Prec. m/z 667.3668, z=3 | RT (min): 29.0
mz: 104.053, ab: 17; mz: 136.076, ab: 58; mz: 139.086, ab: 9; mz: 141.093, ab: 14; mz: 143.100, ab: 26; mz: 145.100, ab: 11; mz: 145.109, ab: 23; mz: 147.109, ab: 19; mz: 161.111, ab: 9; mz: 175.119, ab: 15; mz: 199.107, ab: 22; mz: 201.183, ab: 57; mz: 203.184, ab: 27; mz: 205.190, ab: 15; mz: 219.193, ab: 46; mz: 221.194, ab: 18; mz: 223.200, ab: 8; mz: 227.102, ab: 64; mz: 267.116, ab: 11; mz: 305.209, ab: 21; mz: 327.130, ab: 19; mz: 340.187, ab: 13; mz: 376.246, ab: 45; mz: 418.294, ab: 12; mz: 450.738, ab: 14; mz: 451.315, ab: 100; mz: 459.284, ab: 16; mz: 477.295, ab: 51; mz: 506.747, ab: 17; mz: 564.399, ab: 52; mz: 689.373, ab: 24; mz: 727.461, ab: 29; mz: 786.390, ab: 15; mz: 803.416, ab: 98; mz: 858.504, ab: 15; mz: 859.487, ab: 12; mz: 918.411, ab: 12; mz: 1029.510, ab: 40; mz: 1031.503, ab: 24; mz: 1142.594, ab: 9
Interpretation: [+304.2054]-ATPDNPELMYLK[+304.2054]
Match probability: 99%
Modifications: an iTRAQ 8-plex tag on the N-terminus and an iTRAQ 8-plex tag on K12
Molecular formula: C76[13C]14H146N20[15N]2O26S
Calculated mass: 1999.0910 Da
Cleavages seen: 9 of 11
Protein match: Tetratricopeptide TPR_2 (MAE_53600, B0JYE4)
Taxon: Microcystis aeruginosa
Measured neutral mass: 1999.079 Da
Explained peaks:
imm. M	104.053
imm. Y	136.076
internal-TP	199.107
internal-PE	227.102
tag ion	305.209
internal-PDN	327.130
internal-PEL	340.187
b1	376.246
y1	451.315
b2-H2O	459.284
b2	477.295
y2	564.399
b4	689.373
y3	727.461
b5-NH3	786.390
b5	803.416
y4	858.504
b7	1029.510
b8	1142.594

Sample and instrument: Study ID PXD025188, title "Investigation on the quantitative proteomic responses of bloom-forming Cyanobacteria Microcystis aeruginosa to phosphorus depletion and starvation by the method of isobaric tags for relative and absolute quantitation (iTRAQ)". In terms of species, the sample is from Microcystis aeruginosa. Recorded for this sample: strain: FACHB-905; material: cells; medium: BG-11 with varied phosphorus; time: 7 days; mixed conditions: phosphorus 5.4 mg/L (2 replicates), 0.054 mg/L (3 replicates), 0 mg/L (3 replicates); fraction: SCX fraction 5. Digested with trypsin. The instrument in this experiment was Q Exactive HF; ions were fragmented by HCD.